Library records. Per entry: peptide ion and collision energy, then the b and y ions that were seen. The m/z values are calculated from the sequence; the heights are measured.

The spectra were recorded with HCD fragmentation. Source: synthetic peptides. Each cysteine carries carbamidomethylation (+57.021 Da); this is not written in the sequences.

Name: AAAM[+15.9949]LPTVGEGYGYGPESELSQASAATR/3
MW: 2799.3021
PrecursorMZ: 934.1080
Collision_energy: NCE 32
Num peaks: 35
143.081 10 b2+
175.119 27 y1+
214.119 19 b3+
253.140 3 y5++
276.167 18 y2+
347.204 29 y3+
361.154 39 b4+
396.204 2 y8++
418.241 30 y4+
474.238 36 b5+
505.273 44 y5+
576.310 43 y6+
625.305 6 y12++
672.339 1 b7+
673.831 37 y13++
702.342 13 y14++
704.369 35 y7+
771.407 21 b8+
791.401 100 y8+
812.384 5 y16++
904.485 76 y9+
957.471 14 b10+
1014.492 3 b11+
1015.458 10 y20++
1033.527 30 y10+
1120.559 53 y11+
1177.556 9 b12+
1234.577 7 b13+
1249.602 6 y12+
1346.655 18 y13+
1403.676 12 y14+
1566.740 3 y15+
1623.761 9 y16+
1786.824 1 y17+
1843.846 2 y18+

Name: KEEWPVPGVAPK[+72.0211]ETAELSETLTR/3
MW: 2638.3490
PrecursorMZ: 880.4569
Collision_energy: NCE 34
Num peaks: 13
175.119 100 y1+
258.145 71 b2+
490.298 40 y4+
619.341 43 y5+
706.373 91 y6+
773.902 36 y13++
819.457 91 y7+
923.462 36 b8+
948.500 88 y8+
1019.537 43 y9+
1093.568 81 b10+
1120.584 55 y10+
1249.627 38 y11+

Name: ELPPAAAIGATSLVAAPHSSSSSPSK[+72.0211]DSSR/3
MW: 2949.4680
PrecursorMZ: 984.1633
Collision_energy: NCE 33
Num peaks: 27
175.119 26 y1+
243.134 21 b2+
349.183 27 y3+
437.239 6 b4+
650.351 16 b7+
710.819 17 y13++
759.345 68 y14++
794.864 16 y15++
830.382 13 y16++
848.411 37 y7+
935.443 12 y8+
936.458 11 y18++
1022.475 23 y9+
1030.498 13 y20++
1094.527 19 y22++
1109.507 19 y10+
1151.069 11 y23++
1186.588 14 y24++
1196.539 26 y11+
1257.625 8 y26++
1283.571 47 y12+
1354.678 10 y28++
1420.630 14 y13+
1517.683 100 y14+
1588.720 19 y15+
1659.757 21 y16+
1758.825 11 y17+